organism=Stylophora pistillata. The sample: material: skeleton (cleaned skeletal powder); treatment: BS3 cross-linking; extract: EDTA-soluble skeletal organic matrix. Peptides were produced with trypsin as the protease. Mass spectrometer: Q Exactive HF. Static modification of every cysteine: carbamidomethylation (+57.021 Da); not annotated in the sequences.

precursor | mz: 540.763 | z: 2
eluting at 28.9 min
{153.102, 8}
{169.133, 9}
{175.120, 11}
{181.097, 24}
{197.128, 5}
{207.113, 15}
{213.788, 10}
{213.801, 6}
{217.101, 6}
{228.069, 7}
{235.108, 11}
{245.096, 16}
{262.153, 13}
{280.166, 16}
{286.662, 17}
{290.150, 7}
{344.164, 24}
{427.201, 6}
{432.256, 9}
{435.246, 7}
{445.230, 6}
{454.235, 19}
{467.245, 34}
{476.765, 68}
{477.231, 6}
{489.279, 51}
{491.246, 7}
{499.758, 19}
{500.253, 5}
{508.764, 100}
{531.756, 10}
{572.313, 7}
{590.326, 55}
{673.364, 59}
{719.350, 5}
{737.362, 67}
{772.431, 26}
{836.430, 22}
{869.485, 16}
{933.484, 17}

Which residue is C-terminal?
The residue is arginine (R).

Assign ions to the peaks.
- 175.120: y1
- 262.153: y2
- 432.256: y4
- 489.279: y5
- 590.326: y6
- 737.362: y7
- 836.430: y8
- 933.484: y9
- 467.245: y9^2+
- 245.096: b2
- 344.164: b3
- 572.313: y6-H2O
- 286.662: y6-H2O^2+
- 673.364: y7-CH4SO
- 719.350: y7-H2O
- 772.431: y8-CH4SO
- 869.485: y9-CH4SO
- 435.246: y9-CH4SO^2+
- 181.097: b2-CH4SO
- 280.166: b3-CH4SO
- 427.201: b4-CH4SO
- 217.101: a2
- 508.764: precursor-CH4SO^2+
- 531.756: precursor-H2O^2+
- 169.133: internal-PV-CO
- 197.128: internal-PV

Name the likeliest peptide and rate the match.
* M[Oxidation]PVM[Oxidation]TGGISR [high, 99%]